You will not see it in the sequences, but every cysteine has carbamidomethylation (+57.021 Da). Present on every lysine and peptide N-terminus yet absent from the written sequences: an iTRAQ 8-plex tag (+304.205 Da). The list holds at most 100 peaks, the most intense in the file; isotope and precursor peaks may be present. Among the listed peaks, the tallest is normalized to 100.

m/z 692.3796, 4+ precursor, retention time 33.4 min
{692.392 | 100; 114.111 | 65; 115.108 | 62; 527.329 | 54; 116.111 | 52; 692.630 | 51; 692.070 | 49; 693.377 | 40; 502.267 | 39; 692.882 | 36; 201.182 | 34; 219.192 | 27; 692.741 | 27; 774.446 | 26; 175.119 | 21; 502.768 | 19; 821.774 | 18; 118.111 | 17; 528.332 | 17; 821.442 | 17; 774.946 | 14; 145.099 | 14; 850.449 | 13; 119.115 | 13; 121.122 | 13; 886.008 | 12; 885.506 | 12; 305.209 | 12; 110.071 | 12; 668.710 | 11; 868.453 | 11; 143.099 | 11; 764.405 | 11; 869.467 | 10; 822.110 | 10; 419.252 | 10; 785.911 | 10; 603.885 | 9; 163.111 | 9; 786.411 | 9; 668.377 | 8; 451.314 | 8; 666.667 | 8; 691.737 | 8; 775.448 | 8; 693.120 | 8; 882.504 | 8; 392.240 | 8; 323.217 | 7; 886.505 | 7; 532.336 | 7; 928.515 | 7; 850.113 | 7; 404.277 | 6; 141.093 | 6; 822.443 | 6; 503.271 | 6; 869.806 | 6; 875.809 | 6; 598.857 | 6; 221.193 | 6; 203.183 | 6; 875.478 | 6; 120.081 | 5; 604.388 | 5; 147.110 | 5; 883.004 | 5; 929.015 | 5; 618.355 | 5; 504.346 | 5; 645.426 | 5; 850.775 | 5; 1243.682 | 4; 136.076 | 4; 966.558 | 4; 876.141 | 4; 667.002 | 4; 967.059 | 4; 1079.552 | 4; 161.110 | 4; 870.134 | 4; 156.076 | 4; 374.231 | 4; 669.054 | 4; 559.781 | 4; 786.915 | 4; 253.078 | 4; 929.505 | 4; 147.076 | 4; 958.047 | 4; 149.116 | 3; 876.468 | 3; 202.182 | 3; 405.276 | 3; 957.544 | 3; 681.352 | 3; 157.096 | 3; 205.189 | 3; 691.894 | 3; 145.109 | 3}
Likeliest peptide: SGSLDKPLIEDNRDGTVSVR, probability 99%
Mods: only the fixed ones | Monoisotopic mass: 2765.5133 Da | Precursor mass error: -8.7 ppm | Share of listed intensity explained: 30% | Backbone bonds with an ion: 7 of 19 | Measured neutral mass: 2765.489 Da | Peptide ends: one end was not made by the enzyme | Stretches of unproven order: G2-D5, P7-E10, N12-D14, G15-V19
Peak identities:
m/z 114.11: reporter
m/z 115.11: reporter
m/z 116.11: reporter
m/z 502.27: y9++
m/z 175.12: y1+
m/z 502.77: y9++ M+1
m/z 118.11: reporter
m/z 119.12: reporter
m/z 121.12: reporter
m/z 668.71: y15+++ M+1
m/z 764.41: b5+
m/z 785.91: y14++
m/z 786.41: y14++ M+1
m/z 668.38: y15+++
m/z 882.50: b11++
m/z 392.24: b1+
m/z 503.27: y9++ M+2
m/z 598.86: b6++
m/z 883.00: b11++ M+1
m/z 618.36: y6+
m/z 559.78: y10++
m/z 786.92: y14++ M+2

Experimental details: Species sampled: Penaeus vannamei. Sample details: material: hepatopancreas; treatment: white spot syndrome virus infection; time: 12 h post infection. Digested with trypsin. Mass spectrometer: Q Exactive HF.